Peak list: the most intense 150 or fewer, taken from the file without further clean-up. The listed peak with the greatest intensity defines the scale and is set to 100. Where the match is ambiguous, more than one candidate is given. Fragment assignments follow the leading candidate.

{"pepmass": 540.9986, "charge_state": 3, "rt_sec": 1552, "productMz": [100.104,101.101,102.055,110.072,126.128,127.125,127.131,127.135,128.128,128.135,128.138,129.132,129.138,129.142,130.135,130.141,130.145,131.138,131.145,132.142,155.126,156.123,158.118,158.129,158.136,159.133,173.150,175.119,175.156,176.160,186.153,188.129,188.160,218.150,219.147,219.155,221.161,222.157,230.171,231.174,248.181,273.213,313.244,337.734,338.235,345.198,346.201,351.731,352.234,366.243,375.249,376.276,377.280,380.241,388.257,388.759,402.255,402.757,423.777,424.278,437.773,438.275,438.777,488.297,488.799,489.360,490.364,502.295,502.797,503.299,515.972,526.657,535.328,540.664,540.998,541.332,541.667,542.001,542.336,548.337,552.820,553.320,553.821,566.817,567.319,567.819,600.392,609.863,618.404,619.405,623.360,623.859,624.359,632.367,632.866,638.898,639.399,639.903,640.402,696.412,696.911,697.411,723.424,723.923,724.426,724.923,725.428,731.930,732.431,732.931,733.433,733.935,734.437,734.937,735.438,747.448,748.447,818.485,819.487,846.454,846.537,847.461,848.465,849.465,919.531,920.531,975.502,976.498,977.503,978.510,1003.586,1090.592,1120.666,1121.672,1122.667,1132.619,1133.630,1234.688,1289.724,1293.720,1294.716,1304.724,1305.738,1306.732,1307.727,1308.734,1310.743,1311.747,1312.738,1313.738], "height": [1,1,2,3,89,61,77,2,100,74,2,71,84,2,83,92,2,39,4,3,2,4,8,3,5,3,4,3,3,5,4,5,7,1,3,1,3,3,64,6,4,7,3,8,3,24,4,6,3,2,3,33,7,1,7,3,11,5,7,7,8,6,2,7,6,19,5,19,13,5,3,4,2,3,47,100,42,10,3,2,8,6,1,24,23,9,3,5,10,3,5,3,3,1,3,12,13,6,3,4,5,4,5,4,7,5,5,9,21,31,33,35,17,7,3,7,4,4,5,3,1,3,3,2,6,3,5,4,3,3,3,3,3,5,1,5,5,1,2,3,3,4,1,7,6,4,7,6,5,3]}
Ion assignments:
128.128	tag reporter
130.141	tag reporter
126.128	tag reporter
129.138	tag reporter
130.135	tag reporter
127.131	tag reporter
128.135	tag reporter
129.132	tag reporter
230.171	whole tag
127.125	tag reporter
540.998	parent³⁺
131.138	tag reporter
376.276	y1
566.817	b6²⁺
345.198	b1
567.319	b6²⁺ iso1
489.360	y2
502.295	b5²⁺
502.797	b5²⁺ iso1
639.399	y7²⁺ iso1
638.898	y7²⁺
402.255	b3²⁺
618.404	y3
567.819	b6²⁺ iso2
437.773	b4²⁺
747.448	y4
377.280	y1 iso1
351.731	b2²⁺
639.903	y7²⁺ iso2
438.275	b4²⁺ iso1
231.174	whole tag iso1
919.531	y6
623.360	b7²⁺
490.364	y2 iso1
503.299	b5²⁺ iso2
1132.619	b6
402.757	b3²⁺ iso1
1133.630	b6 iso1
131.145	tag reporter
818.485	y5
748.447	y4 iso1
346.201	b1 iso1
619.405	y3 iso1
623.859	b7²⁺ iso1
352.234	b2²⁺ iso1
600.392	y3-H2O
920.531	y6 iso1
132.142	tag reporter iso1
1003.586	b5
624.359	b7²⁺ iso2
640.402	y7²⁺ iso3
438.777	b4²⁺ iso2
535.328	parent-NH3³⁺
102.055	immonium E
130.145	tag reporter
129.142	tag reporter
128.138	tag reporter
127.135	tag reporter
Putative peptide: (+229.16)-DK(+229.16)TAEEIK(+229.16) - almost certain
Modified residues: a TMT 6/10/11-plex tag on the N-terminus, a TMT 6/10/11-plex tag on K2 and a TMT 6/10/11-plex tag on K8; Chemical formula: C63[13C]12H128N13[15N]3O22; Organism: Mus musculus; Observed mass: 1619.974 Da; Order not fixed by the main ion series: none

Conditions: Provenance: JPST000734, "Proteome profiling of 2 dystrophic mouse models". The biological material was derived from Mus musculus. Recorded for this sample: strain: C57BL/6 background; material: tibialis anterior muscle; health: mixed: healthy and Duchenne muscular dystrophy models; time: 16 weeks of age; multiplexed genotypes: wild type, mdx, mdx52 (3 mice each); fraction: IEF fraction 60. Digest: trypsin. The instrument was Q Exactive, and the fragmentation method was HCD.